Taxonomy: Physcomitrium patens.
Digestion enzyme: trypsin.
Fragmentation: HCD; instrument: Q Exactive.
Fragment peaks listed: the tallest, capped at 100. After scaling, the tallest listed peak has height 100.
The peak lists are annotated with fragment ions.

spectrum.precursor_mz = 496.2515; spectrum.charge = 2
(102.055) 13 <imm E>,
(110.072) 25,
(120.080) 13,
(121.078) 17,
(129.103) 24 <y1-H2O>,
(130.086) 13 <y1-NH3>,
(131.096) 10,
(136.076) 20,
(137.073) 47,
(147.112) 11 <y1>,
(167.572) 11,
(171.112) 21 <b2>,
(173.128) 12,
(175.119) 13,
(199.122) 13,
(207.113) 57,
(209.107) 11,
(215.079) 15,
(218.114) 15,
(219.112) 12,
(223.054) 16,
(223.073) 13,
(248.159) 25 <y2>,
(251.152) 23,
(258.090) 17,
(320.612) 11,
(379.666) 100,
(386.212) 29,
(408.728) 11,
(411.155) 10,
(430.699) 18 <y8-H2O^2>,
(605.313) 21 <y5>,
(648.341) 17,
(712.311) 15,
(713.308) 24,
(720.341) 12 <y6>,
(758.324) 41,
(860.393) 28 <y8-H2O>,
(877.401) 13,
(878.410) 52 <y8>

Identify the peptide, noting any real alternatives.
1. IGTDIEDTK: secure

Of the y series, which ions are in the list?
y1, y2, y5, y6 and y8.

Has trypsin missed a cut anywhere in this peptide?
No site was missed.

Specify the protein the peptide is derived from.
Farnesyl diphosphate synthase (LOC112276317, A9SPQ1), residues 265 to 273.